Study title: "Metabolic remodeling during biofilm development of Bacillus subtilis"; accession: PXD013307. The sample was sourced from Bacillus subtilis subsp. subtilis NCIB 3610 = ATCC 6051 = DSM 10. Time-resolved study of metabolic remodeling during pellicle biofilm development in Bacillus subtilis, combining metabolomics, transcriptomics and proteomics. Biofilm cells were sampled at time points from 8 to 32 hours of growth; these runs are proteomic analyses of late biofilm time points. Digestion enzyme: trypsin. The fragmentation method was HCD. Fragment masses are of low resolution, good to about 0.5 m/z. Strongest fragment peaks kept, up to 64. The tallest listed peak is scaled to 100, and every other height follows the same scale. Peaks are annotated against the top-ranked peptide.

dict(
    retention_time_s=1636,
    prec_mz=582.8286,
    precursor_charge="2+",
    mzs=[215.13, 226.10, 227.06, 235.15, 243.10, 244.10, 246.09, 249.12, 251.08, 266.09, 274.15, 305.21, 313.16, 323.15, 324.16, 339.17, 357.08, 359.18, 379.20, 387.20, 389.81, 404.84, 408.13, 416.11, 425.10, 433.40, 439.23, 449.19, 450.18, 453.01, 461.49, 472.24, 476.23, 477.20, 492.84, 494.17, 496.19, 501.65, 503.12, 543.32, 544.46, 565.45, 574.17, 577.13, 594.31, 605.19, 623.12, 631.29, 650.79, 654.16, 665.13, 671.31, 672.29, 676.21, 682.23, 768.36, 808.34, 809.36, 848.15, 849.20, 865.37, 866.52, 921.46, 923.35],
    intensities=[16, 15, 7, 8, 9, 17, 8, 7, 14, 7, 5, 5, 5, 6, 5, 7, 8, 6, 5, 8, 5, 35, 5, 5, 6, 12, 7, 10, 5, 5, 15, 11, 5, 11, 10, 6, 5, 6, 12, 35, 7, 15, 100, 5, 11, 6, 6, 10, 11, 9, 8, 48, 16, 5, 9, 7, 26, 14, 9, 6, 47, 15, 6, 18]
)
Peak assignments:
ion	m/z
b2-H2O	226.10
b2	244.10
y2	246.09
b3-H2O	339.17
b3	357.08
y3	359.18
y7 2+	404.84
y8 2+	461.49
y4	472.24
b4-H2O	476.23
b4-NH3	477.20
b4	494.17
y5	543.32
y5 M+1	544.46
precursor-H2O 2+	574.17
b5-NH3	605.19
y6	671.31
y6 M+1	672.29
b6-NH3	676.21
y7	808.34
y7 M+1	809.36
y8	921.46
First choice: QDIHQALLAR
How sure: 99%
Next best: none close
Monoisotopic mass: 1163.6411 Da; Precursor mass error: +1.3 ppm; Bonds covered: 7 of 9; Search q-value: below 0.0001; Species: Bacillus subtilis; Observed mass: 1163.643 Da; Order not fixed by the main ion series: Q1-D2, A9-R10